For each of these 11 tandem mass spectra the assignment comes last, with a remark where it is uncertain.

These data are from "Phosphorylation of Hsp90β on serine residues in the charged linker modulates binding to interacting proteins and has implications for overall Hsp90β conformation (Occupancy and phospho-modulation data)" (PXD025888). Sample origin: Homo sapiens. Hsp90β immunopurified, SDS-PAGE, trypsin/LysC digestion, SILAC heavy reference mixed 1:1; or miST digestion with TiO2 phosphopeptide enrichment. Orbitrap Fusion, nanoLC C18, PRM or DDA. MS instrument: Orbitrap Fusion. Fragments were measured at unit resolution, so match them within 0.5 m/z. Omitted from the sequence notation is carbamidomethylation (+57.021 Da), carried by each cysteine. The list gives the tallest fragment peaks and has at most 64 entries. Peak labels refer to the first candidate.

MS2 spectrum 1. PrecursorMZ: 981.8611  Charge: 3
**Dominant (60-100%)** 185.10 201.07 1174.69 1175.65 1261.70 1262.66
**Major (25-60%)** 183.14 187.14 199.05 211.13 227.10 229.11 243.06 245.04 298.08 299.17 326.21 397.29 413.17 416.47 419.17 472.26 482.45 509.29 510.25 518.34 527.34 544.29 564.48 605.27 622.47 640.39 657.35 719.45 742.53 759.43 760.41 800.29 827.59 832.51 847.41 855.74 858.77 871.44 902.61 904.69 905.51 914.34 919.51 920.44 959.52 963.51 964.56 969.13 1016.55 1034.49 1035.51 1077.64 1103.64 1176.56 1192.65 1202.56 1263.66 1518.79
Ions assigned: none made
ID: unknown
Measured neutral mass: 2942.561 Da

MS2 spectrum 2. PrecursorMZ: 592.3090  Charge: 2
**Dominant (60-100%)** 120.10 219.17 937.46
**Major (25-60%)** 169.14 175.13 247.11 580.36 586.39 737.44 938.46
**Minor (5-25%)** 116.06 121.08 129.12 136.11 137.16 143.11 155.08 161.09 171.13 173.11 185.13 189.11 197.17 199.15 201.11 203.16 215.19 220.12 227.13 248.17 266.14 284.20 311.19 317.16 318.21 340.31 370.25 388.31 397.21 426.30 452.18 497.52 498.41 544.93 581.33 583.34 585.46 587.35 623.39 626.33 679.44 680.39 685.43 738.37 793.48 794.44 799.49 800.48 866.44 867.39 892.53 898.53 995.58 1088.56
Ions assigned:
y1-H2O	137.16
y1	155.08
a2	219.17
b2	247.11
y2-H2O	266.14
y2	284.20
b3	318.21
y3	397.21
p-H2O²⁺	583.34
y5	623.39
y6	680.39
y7	737.44
y7 M+1	738.37
y8	866.44
y8 M+1	867.39
y9	937.46
y9 M+1	938.46
ID: FVAEGGPELEK[Label:13C(6)15N(2)]
Match confidence: 99%
Molecular formula: C47[13C]6H82N10[15N]2O18; Calculated monoisotopic mass: 1182.6012 Da; Explained intensity: 37%; Measured neutral mass: 1182.603 Da

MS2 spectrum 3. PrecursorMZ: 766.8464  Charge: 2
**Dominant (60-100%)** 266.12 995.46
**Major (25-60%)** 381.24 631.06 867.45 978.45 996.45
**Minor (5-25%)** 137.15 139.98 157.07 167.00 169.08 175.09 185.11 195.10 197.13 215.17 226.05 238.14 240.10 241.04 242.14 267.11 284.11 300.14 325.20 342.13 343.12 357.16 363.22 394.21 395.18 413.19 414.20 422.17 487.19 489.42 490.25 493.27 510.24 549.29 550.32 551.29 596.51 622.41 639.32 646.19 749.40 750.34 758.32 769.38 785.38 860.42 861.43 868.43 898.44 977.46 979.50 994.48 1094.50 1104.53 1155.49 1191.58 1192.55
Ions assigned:
b2-H2O	157.07
b2	175.09
y1	185.11
y2-H2O	266.12
y2	284.11
b3	342.13
y3-H2O	363.22
y3	381.24
y8-H2O²⁺	489.42
y4-NH3	493.27
y4	510.24
y10²⁺	596.51
y5-NH3	622.41
y11-H3PO4²⁺	631.06
y5	639.32
y6-H2O	750.34
y7	867.45
y7 M+1	868.43
y8-H2O	977.46
y8-NH3	978.45
y8-NH3 M+1	979.50
y8	995.46
y8 M+1	996.45
y9	1094.50
y10	1191.58
y10 M+1	1192.55
ID: SSS[Phospho]PVQVEEEPVR[Label:13C(6)15N(4)]
Match confidence: 95%
Molecular formula: C54[13C]6H100N13[15N]4O27P; Calculated monoisotopic mass: 1531.6795 Da; Explained intensity: 63%; Measured neutral mass: 1531.678 Da

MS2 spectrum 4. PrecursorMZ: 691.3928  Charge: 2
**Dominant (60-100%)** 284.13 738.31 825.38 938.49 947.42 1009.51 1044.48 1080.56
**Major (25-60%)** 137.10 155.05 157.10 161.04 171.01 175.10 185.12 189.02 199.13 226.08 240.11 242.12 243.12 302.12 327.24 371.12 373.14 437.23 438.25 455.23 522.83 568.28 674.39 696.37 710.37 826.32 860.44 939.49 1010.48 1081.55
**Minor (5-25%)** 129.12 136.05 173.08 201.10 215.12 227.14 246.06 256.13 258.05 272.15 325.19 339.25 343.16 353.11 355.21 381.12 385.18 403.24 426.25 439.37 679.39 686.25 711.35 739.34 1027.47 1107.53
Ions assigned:
y1-H2O	137.10
y1	155.05
a2	161.04
b2-H2O	171.01
b2	189.02
y2	226.08
b3-H2O	284.13
b3	302.12
y3	327.24
b4-H2O	355.21
b4	373.14
b5-H2O	426.25
y4-H2O	437.23
y4-NH3	438.25
y4	455.23
y5	568.28
b7	686.25
y6	696.37
y7	825.38
y7 M+1	826.32
y8	938.49
y8 M+1	939.49
y9	1009.51
y9 M+1	1010.48
y10	1080.56
y10 M+1	1081.55
ID: TSLAALEQIQTAK[Label:13C(6)15N(2)]
Match confidence: 99%
Molecular formula: C53[13C]6H104N14[15N]2O21; Calculated monoisotopic mass: 1380.7704 Da; Explained intensity: 48%; Measured neutral mass: 1380.771 Da

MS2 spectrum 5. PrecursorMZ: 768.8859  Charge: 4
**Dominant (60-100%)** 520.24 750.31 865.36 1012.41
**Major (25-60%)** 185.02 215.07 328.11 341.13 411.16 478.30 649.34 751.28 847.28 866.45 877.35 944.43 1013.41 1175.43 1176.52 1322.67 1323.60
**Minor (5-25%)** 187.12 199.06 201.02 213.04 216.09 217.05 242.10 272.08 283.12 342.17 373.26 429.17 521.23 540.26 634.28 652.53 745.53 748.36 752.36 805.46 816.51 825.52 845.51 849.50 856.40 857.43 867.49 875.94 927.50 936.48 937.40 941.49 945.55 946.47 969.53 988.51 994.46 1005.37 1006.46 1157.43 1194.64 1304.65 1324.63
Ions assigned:
y1	185.02
y3²⁺	187.12
a2	215.07
y2	272.08
y3	373.26
y4	520.24
y4 M+1	521.23
y5	649.34
y6	750.31
y6 M+1	751.28
b15-H2O²⁺	816.51
b15²⁺	825.52
b7	856.40
y7	865.36
y7 M+1	866.45
y14²⁺ or b16²⁺	875.94
b8-NH3	936.48
y24³⁺	944.43
y8	1012.41
y8 M+1	1013.41
y9-H2O	1157.43
y9	1175.43
y9 M+1	1176.52
b11	1194.64
b12 or y10	1322.67
ID: EIK[Label:13C(6)15N(2)]PPFK[Label:13C(6)15N(2)]PAVAQPDDTFYFDTEFTSR[Label:13C(6)15N(4)]
Match confidence: 99%
Molecular formula: C124[13C]18H204N24[15N]8O43; Calculated monoisotopic mass: 3071.5127 Da; Explained intensity: 54%; Measured neutral mass: 3071.514 Da

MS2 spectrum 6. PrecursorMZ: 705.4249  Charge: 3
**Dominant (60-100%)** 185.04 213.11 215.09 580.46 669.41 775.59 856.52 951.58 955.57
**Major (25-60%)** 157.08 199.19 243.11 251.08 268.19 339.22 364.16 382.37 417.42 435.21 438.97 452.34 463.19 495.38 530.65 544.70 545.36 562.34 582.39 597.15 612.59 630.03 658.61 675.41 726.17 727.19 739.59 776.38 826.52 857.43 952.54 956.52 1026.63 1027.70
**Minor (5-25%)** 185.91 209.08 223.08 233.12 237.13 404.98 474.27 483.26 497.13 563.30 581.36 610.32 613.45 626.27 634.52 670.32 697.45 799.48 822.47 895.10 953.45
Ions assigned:
a2	185.04
b2	213.11
y2	268.19
y3	339.22
y4	452.34
b4	463.19
b9²⁺	544.70
b5	562.34
b10²⁺	580.46
y11²⁺	582.39
y16³⁺	597.15
b11²⁺	630.03
b12²⁺	658.61
b6	675.41
b14²⁺	775.59
y7	799.48
b7	822.47
y15²⁺	826.52
y8	856.52
y16²⁺	895.10
b8 or y17²⁺	951.58
y9	955.57
y9 M+1	956.52
y10	1026.63
y10 M+1	1027.70
ID: VLLHVLFEHAVGYALLALK[Label:13C(6)15N(2)]
Match confidence: 99%
Molecular formula: C97[13C]6H164N22[15N]2O23; Calculated monoisotopic mass: 2113.2543 Da; Explained intensity: 50%; Measured neutral mass: 2113.253 Da

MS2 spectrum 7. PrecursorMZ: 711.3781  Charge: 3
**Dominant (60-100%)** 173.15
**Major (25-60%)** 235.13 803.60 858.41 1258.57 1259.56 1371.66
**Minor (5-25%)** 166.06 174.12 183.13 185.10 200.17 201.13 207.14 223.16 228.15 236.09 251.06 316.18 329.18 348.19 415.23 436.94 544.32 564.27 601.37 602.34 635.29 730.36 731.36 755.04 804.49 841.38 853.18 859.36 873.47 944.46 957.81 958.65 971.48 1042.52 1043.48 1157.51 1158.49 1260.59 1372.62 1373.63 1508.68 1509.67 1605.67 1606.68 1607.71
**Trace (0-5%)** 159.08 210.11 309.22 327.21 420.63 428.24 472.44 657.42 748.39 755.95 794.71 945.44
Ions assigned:
immonium W	159.08
a2	173.15
b2-H2O	183.13
y1	185.10
b2	201.13
y2	316.18
b3	329.18
y3	415.23
b4	428.24
y4	601.37
y4 M+1	602.34
y5	730.36
y5 M+1	731.36
y12²⁺	755.04
y13²⁺	803.60
y6-NH3	841.38
y14²⁺	853.18
y6	858.41
y7	971.48
y8	1042.52
y8 M+1	1043.48
y9	1157.51
y9 M+1	1158.49
y10	1258.57
y10 M+1	1259.56
y11	1371.66
y11 M+1	1372.62
y12	1508.68
y12 M+1	1509.67
y13	1605.67
y13 M+1	1606.68
ID: TVQVVPHITDAIQEWVMR[Label:13C(6)15N(4)]
Match confidence: 99%
Molecular formula: C89[13C]6H152N22[15N]4O27S; Calculated monoisotopic mass: 2131.1124 Da; Explained intensity: 66%; Measured neutral mass: 2131.112 Da

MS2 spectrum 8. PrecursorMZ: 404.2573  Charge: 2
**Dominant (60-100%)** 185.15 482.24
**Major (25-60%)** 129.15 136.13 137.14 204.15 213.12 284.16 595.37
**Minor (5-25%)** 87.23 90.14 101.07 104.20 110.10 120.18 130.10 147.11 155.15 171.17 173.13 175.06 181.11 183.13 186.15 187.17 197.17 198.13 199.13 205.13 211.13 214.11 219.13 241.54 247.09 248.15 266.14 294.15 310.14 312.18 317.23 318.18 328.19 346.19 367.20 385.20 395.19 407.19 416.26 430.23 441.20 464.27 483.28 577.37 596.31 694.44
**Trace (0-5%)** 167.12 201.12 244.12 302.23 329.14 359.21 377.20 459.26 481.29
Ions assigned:
y1	155.15
a2	185.15
b2	213.12
y2-H2O	266.14
y2	284.16
y3-H2O	367.20
y3	385.20
p-H2O²⁺	395.19
y4-H2O	464.27
y4	482.24
y4 M+1	483.28
y5-H2O	577.37
y5	595.37
y5 M+1	596.31
y6	694.44
ID: IVLPTEK[Label:13C(6)15N(2)]
Match confidence: 99%
Molecular formula: C31[13C]6H66N6[15N]2O11; Calculated monoisotopic mass: 806.4993 Da; Explained intensity: 43%; Measured neutral mass: 806.500 Da

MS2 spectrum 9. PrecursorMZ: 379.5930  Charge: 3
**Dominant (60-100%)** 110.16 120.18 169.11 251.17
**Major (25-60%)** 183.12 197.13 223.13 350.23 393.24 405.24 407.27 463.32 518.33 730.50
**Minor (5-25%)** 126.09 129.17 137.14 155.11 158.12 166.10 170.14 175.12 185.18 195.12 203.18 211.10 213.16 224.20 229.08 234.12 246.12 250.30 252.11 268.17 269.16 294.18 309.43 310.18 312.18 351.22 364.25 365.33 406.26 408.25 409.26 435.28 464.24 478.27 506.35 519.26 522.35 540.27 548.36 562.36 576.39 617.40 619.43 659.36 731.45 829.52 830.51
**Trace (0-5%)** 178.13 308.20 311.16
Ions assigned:
immonium H	110.16
y1-H2O	137.14
y1	155.11
a2	183.12
y3²⁺	203.18
b2	211.10
y2-NH3	251.17
y2	268.17
b3	308.20
b6²⁺	310.18
y3	405.24
y3 M+1	406.26
b4	407.27
b4 M+1	408.25
b8²⁺	435.28
y4	518.33
y4 M+1	519.26
y5	617.40
b6	619.43
y6	730.50
y6 M+1	731.45
y7	829.52
y7 M+1	830.51
ID: LPPVLVLHLK[Label:13C(6)15N(2)]
Match confidence: 99%
Molecular formula: C50[13C]6H97N11[15N]2O11; Calculated monoisotopic mass: 1135.7572 Da; Explained intensity: 44%; Measured neutral mass: 1135.757 Da

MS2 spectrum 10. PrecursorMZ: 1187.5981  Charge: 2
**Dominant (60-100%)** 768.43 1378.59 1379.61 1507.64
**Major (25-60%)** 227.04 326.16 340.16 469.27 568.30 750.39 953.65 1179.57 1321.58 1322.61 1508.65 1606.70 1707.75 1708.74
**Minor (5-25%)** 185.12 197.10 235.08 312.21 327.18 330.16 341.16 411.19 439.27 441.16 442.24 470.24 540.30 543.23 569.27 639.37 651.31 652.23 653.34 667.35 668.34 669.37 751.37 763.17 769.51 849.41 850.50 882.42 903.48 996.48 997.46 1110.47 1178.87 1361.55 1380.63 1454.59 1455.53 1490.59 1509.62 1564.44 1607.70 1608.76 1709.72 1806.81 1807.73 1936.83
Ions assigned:
y1	185.12
b2	197.10
b3	326.16
a4	411.19
b4	439.27
y4	442.24
a5	540.30
y5	543.23
b5	568.30
b5 M+1	569.27
a6	639.37
b6	667.35
b6 M+1	668.34
b7-H2O	750.39
y7 or b7	768.43
b8-H2O	849.41
y8	882.42
y9 or b9	996.48
y10	1110.47
y12	1321.58
y12 M+1	1322.61
b13-NH3 or y13-NH3	1361.55
y13	1378.59
y13 M+1	1379.61
y14-NH3	1490.59
y14	1507.64
y14 M+1	1508.65
y15 or b15	1606.70
y16	1707.75
y16 M+1	1708.74
y17	1806.81
ID: VPEIEVTVEGPNNNNPQTSAVR[Label:13C(6)15N(4)]
Match confidence: 99%
Molecular formula: C93[13C]6H162N26[15N]4O37; Calculated monoisotopic mass: 2373.1800 Da; Explained intensity: 62%; Measured neutral mass: 2373.182 Da

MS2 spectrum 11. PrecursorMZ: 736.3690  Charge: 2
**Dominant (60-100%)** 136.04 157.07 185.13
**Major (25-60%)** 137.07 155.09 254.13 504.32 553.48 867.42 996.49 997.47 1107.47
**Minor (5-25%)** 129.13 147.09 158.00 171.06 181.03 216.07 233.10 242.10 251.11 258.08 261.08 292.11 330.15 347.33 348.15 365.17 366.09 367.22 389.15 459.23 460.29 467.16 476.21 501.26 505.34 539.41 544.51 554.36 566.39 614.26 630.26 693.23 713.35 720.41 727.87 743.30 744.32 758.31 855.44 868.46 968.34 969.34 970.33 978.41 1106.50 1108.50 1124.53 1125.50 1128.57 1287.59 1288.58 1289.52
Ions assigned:
immonium Y	136.04
y1	155.09
a2	157.07
b2	185.13
y2	254.13
b3-H2O	330.15
b3	348.15
y3	367.22
b4-NH3	459.23
b4	476.21
y4	504.32
y4 M+1	505.34
y6	720.41
y7	867.42
y7 M+1	868.46
b8	968.34
b8 M+1	969.34
y8	996.49
y9-H2O	1106.50
y9	1124.53
y9 M+1	1125.50
y10	1287.59
y10 M+1	1288.58
ID: SPYQEFTDHLVK[Label:13C(6)15N(2)]
Match confidence: 99%
Molecular formula: C61[13C]6H98N14[15N]2O21; Calculated monoisotopic mass: 1470.7234 Da; Explained intensity: 52%; Measured neutral mass: 1470.723 Da